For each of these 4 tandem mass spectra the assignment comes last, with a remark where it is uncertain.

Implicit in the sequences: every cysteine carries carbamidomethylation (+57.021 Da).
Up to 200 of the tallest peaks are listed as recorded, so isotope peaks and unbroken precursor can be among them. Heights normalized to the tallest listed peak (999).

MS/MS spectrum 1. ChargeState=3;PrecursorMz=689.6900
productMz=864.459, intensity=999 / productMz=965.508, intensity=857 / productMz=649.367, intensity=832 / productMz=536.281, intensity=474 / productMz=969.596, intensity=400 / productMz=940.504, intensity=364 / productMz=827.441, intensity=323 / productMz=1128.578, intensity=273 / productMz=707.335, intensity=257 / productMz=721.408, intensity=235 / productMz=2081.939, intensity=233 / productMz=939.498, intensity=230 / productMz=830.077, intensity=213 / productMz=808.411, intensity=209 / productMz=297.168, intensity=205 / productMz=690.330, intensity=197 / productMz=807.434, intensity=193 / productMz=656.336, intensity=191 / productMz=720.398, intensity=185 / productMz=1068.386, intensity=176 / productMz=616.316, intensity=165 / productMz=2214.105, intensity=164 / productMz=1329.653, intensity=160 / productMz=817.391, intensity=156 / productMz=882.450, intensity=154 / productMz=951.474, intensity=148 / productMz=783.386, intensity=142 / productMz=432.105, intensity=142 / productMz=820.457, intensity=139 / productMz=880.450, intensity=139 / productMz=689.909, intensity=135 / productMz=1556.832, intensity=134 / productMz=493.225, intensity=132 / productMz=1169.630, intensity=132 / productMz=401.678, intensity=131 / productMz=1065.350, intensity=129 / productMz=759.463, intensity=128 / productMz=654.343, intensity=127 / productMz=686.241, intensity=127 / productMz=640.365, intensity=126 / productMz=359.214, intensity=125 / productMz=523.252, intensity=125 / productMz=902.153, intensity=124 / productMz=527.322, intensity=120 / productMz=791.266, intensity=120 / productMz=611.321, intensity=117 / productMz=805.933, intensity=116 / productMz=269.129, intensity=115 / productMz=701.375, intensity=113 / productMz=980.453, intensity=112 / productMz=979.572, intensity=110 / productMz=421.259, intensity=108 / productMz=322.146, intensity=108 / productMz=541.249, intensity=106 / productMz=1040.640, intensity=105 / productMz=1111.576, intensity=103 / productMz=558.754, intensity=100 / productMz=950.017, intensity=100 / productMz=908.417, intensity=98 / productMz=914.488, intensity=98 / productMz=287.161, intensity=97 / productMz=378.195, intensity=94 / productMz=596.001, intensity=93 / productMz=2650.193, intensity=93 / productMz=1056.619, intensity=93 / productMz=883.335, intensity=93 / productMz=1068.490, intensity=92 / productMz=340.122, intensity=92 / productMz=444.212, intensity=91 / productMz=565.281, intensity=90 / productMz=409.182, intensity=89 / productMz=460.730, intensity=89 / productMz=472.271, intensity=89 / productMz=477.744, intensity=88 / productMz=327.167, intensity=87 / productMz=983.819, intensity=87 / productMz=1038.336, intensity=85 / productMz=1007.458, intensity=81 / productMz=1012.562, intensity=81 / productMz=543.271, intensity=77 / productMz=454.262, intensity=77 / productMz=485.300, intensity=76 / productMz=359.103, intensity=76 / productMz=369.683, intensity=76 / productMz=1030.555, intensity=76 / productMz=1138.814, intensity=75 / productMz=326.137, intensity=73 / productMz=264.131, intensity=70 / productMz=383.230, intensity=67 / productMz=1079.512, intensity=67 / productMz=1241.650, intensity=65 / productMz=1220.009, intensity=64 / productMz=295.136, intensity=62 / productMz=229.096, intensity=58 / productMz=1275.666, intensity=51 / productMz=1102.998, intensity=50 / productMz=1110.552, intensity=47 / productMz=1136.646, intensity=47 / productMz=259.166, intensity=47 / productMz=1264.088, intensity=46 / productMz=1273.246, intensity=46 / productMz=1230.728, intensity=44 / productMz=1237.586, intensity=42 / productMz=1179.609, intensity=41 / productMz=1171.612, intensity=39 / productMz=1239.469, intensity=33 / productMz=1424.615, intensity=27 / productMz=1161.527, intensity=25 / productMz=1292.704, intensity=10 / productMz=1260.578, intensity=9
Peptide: (+26.02)-MKPLDGSALYTGSALDFVR, favoured, 70% / none of these, outside chance, 30%
Explained peaks:
- 269.129: b2-NH3
- 369.683: b7-NH3 2+
- 378.195: b7 2+
- 421.259: y3
- 536.281: y4
- 543.271: b10-NH3 2+
- 611.321: b5
- 649.367: y5
- 720.398: y6
- 807.434: y7
- 808.411: b8-H2O
- 864.459: y8
- 882.450: y17-H2O 2+
- 939.498: b9
- 965.508: y9
- 1110.552: y10-H2O
- 1128.578: y10
- 1241.650: y11
- 1329.653: b13-H2O

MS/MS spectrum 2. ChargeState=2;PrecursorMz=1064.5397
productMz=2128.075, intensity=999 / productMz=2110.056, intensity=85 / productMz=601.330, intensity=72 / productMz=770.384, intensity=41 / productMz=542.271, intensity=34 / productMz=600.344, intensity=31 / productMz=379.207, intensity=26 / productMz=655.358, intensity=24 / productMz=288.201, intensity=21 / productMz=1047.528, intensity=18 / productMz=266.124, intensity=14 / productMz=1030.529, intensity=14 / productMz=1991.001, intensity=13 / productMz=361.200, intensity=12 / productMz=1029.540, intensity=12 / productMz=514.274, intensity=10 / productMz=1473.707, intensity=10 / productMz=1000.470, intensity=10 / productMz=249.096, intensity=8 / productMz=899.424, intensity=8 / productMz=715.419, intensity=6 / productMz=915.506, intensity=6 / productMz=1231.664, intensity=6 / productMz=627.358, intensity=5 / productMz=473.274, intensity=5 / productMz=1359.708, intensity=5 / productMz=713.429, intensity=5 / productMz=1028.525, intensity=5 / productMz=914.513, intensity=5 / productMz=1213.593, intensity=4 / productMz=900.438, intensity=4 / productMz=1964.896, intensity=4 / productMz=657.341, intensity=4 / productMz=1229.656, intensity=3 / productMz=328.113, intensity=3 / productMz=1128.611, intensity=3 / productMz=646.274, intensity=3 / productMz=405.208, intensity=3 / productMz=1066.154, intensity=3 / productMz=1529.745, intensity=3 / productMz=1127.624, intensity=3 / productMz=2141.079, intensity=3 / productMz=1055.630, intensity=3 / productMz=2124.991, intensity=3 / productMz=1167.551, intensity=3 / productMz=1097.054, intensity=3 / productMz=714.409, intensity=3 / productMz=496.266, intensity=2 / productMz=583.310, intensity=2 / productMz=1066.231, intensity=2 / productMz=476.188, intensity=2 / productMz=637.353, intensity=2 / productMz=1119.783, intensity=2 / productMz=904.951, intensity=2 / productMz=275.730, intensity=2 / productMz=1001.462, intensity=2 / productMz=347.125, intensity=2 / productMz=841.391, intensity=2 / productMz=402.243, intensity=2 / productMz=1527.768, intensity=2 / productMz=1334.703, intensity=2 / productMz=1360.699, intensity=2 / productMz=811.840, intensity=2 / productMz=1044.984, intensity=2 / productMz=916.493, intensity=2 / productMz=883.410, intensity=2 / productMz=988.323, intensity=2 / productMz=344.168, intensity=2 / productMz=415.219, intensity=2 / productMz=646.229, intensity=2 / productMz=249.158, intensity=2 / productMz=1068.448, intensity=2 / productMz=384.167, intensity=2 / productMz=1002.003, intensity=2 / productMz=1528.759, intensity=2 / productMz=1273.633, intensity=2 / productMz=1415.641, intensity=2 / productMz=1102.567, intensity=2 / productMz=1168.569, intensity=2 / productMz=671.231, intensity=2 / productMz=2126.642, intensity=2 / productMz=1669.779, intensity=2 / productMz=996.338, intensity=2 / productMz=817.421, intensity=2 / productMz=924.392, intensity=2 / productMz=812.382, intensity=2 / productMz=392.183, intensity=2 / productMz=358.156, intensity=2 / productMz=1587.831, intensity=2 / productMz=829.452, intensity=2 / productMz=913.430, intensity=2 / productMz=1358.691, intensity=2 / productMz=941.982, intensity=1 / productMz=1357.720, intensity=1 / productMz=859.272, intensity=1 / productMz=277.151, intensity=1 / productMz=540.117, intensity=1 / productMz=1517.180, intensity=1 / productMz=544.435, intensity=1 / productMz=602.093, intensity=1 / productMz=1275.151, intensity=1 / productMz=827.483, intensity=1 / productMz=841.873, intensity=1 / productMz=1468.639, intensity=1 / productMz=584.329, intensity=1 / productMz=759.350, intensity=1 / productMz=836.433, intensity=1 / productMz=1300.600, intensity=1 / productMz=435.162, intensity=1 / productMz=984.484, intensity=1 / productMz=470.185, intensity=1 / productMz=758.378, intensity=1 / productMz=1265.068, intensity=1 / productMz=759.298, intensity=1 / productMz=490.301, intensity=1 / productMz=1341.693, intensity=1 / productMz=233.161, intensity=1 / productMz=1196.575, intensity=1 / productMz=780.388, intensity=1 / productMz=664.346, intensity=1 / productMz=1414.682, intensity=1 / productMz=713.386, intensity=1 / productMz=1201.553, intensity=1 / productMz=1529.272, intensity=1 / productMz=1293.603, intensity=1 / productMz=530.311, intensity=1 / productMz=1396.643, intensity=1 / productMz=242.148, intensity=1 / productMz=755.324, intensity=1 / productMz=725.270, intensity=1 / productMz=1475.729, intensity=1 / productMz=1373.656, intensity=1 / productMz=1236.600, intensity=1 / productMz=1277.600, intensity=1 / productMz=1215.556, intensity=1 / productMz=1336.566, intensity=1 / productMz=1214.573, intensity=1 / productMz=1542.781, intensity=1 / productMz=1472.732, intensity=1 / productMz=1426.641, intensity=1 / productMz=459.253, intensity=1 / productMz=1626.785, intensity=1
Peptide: HQLYIDETVNSNIPTN(+0.98)LR, uncertain, 50% / HQLYIDETVNSN(+0.98)IPTNLR, outside chance, 20% / HQLYIDETVN(+0.98)SNIPTNLR, outside chance, 20%
These differ only in where the modification sits.
From protein: Fibrinogen beta chain (FGB, P02675)
Explained peaks (best match):
- 249.096: b2-NH3
- 266.124: b2
- 288.201: y2
- 361.200: b3-H2O
- 379.207: b3
- 514.274: a4
- 542.271: b4
- 583.310: y5-H2O
- 601.330: y5
- 627.358: a5
- 637.353: b5-H2O
- 655.358: b5
- 714.409: y6
- 770.384: b6
- 899.424: b7
- 1000.470: b8
- 1029.540: y9
- 1128.611: y10
- 1196.575: b10-NH3
- 1213.593: b10
- 1229.656: y11
- 1300.600: b11
- 1358.691: y12
- 1396.643: b12-H2O
- 1414.682: b12
- 1473.707: y13
- 1527.768: b13
- 1528.759: b13 isotope
- 1991.001: y17

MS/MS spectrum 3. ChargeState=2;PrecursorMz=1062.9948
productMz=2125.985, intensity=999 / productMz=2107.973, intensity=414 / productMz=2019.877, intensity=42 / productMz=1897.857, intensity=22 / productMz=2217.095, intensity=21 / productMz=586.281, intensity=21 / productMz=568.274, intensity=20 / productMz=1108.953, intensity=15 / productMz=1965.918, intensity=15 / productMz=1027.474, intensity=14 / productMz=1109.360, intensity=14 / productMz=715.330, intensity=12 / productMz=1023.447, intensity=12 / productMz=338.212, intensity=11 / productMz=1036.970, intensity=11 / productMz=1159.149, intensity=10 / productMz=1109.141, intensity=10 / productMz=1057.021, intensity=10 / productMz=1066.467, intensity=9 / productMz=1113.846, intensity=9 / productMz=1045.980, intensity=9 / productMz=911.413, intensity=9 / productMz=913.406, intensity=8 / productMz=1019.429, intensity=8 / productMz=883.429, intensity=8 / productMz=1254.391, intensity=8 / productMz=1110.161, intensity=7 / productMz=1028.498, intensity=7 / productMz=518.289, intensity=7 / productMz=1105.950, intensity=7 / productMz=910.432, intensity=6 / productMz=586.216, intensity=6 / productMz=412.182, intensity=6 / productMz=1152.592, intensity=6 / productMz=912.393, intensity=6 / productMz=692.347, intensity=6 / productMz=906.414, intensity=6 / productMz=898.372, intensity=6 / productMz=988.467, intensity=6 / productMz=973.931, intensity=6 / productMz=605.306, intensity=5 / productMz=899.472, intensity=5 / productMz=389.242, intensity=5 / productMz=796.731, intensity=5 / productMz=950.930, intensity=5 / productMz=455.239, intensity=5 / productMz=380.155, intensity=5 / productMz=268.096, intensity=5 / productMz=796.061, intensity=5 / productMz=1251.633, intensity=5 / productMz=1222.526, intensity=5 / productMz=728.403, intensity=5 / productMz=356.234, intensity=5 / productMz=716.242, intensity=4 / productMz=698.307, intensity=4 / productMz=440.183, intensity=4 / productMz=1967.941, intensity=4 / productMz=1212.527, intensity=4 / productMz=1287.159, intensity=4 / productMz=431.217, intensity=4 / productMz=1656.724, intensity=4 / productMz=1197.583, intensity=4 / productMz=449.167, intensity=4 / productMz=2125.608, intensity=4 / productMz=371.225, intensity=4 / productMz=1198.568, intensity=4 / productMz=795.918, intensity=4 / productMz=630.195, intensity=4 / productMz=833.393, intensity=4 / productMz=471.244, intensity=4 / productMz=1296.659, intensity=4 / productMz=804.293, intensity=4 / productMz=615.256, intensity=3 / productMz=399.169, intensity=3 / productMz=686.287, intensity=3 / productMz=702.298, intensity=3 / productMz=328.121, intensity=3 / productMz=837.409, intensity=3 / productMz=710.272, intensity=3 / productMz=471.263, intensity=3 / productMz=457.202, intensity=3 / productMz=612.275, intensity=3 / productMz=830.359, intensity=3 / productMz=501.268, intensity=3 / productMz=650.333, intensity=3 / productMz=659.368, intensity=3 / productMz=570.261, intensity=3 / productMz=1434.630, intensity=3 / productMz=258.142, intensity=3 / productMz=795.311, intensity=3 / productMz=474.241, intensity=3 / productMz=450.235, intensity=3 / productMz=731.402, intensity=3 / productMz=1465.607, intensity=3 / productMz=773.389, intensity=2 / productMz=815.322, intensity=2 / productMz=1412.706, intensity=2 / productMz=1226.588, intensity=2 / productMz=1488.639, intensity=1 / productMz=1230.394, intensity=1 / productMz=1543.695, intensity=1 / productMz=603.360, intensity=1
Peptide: QVKDN(+0.98)ENVVNEYSSELEK, uncertain, 55% / none of these, uncertain, 45%
Explained peaks:
- 258.142: y2-H2O
- 338.212: b3-H2O
- 356.234: b3
- 371.225: y3-H2O
- 389.242: y3
- 471.263: b4
- 518.289: y4
- 568.274: b5-H2O
- 586.281: b5
- 605.306: y5
- 692.347: y6
- 698.307: b6-NH3
- 715.330: b6
- 837.409: y7-H2O
- 910.432: b8-H2O
- 911.413: b8-NH3
- 1197.583: y10
- 1897.857: y16

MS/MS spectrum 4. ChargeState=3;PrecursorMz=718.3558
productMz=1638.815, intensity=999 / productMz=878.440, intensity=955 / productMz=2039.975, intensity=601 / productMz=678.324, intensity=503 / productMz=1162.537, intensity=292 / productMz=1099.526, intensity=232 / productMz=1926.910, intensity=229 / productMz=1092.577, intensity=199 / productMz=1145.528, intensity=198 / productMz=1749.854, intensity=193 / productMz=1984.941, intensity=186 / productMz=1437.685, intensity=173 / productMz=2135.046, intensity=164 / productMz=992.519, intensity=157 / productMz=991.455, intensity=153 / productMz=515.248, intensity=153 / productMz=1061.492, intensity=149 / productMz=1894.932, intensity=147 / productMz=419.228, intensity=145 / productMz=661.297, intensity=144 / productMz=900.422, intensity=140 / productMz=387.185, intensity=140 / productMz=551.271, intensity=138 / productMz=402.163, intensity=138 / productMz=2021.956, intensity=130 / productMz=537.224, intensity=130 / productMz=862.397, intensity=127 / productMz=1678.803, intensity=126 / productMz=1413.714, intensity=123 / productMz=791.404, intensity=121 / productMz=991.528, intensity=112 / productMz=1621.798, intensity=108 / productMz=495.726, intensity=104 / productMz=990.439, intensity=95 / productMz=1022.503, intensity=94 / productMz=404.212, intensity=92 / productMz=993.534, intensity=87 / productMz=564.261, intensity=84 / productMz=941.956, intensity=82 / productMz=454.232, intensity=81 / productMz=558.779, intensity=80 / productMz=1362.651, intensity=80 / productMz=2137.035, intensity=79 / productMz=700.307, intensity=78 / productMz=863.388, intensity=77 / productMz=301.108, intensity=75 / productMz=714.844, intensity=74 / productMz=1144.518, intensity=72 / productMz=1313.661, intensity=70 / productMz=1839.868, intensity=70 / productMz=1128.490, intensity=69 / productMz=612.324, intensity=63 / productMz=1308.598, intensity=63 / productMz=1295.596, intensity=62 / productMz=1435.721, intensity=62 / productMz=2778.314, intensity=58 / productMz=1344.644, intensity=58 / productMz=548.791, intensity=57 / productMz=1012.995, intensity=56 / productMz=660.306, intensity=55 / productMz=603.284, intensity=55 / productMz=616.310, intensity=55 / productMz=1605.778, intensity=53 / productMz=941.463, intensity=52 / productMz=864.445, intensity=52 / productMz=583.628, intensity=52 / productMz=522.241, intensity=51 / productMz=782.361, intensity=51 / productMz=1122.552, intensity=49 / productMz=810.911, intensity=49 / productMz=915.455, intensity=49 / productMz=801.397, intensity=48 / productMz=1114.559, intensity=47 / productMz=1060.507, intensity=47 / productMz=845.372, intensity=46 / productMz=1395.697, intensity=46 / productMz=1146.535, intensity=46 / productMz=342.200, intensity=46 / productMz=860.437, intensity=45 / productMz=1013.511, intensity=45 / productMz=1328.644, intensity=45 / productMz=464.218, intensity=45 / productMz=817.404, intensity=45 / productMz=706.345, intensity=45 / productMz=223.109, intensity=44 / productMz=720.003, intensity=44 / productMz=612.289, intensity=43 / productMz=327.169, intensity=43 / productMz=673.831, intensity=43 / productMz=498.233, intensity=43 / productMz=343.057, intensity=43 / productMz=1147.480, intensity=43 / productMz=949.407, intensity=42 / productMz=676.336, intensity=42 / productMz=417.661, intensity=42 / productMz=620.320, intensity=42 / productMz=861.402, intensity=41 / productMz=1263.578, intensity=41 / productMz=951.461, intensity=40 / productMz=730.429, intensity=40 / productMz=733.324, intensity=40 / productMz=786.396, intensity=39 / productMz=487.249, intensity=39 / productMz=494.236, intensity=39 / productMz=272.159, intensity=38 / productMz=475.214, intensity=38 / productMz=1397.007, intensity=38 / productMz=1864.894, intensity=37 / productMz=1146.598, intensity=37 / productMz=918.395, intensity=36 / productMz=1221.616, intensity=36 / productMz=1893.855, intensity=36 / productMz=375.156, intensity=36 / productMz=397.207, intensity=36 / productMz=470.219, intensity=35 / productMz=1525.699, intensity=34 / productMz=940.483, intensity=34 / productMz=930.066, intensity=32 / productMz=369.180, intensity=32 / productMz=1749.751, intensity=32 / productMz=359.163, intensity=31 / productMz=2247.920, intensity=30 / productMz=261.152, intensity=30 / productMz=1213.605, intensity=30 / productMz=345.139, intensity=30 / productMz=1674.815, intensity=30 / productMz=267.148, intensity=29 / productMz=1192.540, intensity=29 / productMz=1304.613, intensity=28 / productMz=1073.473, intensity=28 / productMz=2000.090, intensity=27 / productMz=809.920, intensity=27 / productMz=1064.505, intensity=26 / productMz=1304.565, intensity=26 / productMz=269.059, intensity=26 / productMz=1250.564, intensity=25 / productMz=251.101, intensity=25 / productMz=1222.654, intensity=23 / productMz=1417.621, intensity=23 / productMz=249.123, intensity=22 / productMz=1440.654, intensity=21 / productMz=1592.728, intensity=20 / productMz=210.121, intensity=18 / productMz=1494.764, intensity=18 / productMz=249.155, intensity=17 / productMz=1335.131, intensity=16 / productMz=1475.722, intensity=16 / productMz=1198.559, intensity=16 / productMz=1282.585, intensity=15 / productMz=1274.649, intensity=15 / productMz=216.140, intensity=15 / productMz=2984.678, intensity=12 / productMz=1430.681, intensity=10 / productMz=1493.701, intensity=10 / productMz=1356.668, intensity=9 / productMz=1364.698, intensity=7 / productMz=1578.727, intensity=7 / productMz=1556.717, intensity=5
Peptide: LGTDQPLDQATISLQMGTNK with a sodium ion in place of a proton (+21.982 Da) (unlocalised), probable, 90%
From protein: Calponin-1 (CNN1, P51911)
Explained peaks:
- 251.101: internal-LD(+21.98)
- 261.152: y2
- 272.159: b3
- 345.139: internal-TDQ
- 369.180: b4-H2O
- 387.185: b4
- 402.163: internal-GTDQ
- 419.228: y4
- 454.232: internal-DQPL
- 487.249: a5
- 515.248: b5
- 660.306: y6-H2O
- 661.297: y6-NH3
- 678.324: y6
- 714.844: y13 2+
- 791.404: y7
- 810.911: y15-H2O 2+
- 845.372: b8-NH3
- 860.437: y8-H2O
- 861.402: y8-NH3
- 862.397: b8
- 878.440: y8
- 941.463: y17 2+
- 990.439: b9
- 991.528: y9
- 1061.492: b10
- 1092.577: y10
- 1144.518: b11-H2O
- 1145.528: b11-NH3
- 1146.535: b11-NH3 isotope
- 1146.598: y11-NH3
- 1162.537: b11
- 1274.649: y12-NH3
- 1344.644: b13-H2O
- 1362.651: b13
- 1475.722: b14
- 1621.798: y15-NH3
- 1638.815: y15
- 1749.854: y16-NH3
- 1864.894: y17-NH3
- 2021.956: y19-H2O
- 2039.975: y19

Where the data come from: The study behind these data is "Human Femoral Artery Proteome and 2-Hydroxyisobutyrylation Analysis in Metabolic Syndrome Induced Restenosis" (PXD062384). Sample species: Homo sapiens. The peptides come from proteins digested with trypsin. The instrument in this experiment was timsTOF Pro. Note that fragments of known charge are reported as if singly charged.